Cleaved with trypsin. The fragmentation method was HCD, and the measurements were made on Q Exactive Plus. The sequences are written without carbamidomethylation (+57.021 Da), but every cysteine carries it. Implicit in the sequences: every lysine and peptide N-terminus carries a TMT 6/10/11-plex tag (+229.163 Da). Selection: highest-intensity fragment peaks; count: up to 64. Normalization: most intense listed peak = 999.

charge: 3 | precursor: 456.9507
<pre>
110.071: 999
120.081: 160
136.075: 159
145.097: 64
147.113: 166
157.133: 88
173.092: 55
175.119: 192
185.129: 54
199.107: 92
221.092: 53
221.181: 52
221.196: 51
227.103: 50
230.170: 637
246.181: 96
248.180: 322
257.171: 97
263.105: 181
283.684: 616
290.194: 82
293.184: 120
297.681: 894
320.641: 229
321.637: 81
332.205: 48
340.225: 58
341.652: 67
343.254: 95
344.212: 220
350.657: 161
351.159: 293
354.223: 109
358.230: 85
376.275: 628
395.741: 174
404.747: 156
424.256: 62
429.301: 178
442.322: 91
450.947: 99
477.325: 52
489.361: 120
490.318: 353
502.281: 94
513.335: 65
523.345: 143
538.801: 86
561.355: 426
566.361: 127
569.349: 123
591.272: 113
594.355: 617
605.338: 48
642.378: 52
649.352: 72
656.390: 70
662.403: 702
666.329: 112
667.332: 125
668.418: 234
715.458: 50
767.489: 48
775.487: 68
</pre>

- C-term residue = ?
  Lysine [K].

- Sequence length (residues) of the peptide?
  Residue count: 8.

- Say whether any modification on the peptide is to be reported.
  No, none to report.

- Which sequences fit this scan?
  NLHITANK [almost certain, 99%]

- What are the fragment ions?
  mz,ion
110.071,H immonium
145.097,internal TA-CO
173.092,internal TA
230.170,whole tag
297.681,b3++
344.212,b1+
354.223,b4++
376.275,y1+
395.741,b5-H2O++
404.747,b5++
429.301,a2+
450.947,precursor-H2O+++
490.318,y2+
561.355,y3+
566.361,a3+
594.355,b3+
662.403,y4+
775.487,y5+